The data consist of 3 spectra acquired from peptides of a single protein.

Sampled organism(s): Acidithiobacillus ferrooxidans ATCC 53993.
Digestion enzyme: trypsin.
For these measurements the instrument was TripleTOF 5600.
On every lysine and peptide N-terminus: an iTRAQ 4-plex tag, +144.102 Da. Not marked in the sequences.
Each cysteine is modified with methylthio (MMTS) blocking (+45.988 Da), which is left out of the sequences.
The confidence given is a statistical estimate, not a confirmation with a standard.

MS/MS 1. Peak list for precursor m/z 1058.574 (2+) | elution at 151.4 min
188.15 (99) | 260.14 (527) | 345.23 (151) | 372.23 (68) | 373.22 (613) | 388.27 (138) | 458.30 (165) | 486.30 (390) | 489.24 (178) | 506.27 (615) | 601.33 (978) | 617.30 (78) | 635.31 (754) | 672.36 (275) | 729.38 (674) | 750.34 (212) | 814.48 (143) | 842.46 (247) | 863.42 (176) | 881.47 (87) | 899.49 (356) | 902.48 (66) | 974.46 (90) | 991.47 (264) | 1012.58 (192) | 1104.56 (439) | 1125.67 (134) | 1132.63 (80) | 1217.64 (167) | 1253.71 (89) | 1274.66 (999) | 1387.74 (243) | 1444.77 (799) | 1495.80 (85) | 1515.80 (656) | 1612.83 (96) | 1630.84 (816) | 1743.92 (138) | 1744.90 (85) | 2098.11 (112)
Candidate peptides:
1) DLIDAGIGIIQIDEPAYR | 99%
Fragment ions: 260.14 [b1], 345.23 [a2], 373.22 [b2], 458.30 [a3], 486.30 [b3], 489.24 [y4-17], 506.27 [y4], 601.33 [b4], 617.30 [y5-18], 635.31 [y5], 672.36 [b5], 729.38 [b6], 750.34 [y6], 814.48 [a7], 842.46 [b7], 863.42 [y7], 881.47 [b8-18], 899.49 [b8], 974.46 [y8-17], 991.47 [y8], 1012.58 [b9], 1104.56 [y9], 1125.67 [b10], 1217.64 [y10], 1253.71 [b11], 1274.66 [y11], 1387.74 [y12], 1444.77 [y13], 1515.80 [y14], 1612.83 [y15-18], 1630.84 [y15], 1743.92 [y16]

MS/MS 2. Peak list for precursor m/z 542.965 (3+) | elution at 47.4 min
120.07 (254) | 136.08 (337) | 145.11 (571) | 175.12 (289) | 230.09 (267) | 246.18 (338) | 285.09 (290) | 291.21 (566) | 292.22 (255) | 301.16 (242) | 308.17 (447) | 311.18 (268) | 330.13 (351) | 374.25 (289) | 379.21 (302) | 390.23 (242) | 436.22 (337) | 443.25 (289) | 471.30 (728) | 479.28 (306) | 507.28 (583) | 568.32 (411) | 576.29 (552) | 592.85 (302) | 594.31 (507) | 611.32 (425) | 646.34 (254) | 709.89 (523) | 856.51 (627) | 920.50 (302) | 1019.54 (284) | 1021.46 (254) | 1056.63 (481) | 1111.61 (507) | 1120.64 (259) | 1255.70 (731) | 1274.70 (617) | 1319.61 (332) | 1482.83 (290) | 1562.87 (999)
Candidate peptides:
1) YAQSLTQRPM[+15.9949]K | 98%
Fragment ions: 136.08 [imm(Y)], 291.21 [y1], 374.25 [y2-64], 379.21 [b2], 479.28 [a3], 576.29 [b4-18], 594.31 [b4], 856.51 [y6-64], 920.50 [y6], 1056.63 [y8-64], 1120.64 [y8]

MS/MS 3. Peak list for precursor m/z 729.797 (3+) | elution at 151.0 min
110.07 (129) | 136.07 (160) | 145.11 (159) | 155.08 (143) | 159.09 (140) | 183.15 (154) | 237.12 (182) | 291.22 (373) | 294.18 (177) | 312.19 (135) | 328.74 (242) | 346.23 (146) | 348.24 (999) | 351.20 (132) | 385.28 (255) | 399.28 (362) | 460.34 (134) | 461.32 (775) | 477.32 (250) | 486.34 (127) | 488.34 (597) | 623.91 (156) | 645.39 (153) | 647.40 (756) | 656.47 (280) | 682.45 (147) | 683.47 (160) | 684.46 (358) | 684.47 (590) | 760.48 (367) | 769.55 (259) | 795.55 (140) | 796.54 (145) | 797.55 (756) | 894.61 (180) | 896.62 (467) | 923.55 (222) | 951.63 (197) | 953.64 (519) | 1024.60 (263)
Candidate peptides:
1) AKPVLVGPITYLWLGK | 99%
Fragment ions: 291.22 [y1], 348.24 [y2], 399.28 [b5^2], 461.32 [y3], 477.32 [b7^2], 488.34 [b2], 623.91 [b10-18^2], 647.40 [y4], 656.47 [a4], 684.47 [b4], 760.48 [y5], 769.55 [a5], 797.55 [b5], 896.62 [b6], 923.55 [y6], 953.64 [b7], 1024.60 [y7]

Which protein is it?
5-methyltetrahydropteroyltriglutamate--homocysteine methyltransferase (metE, B5ELU7).

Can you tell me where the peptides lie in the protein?
AKPVLVGPITYLWLGK (152-167), YAQSLTQRPMK (568-578), DLIDAGIGIIQIDEPAYR (616-633).

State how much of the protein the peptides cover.
Of 784 residues, they cover 45 (6%).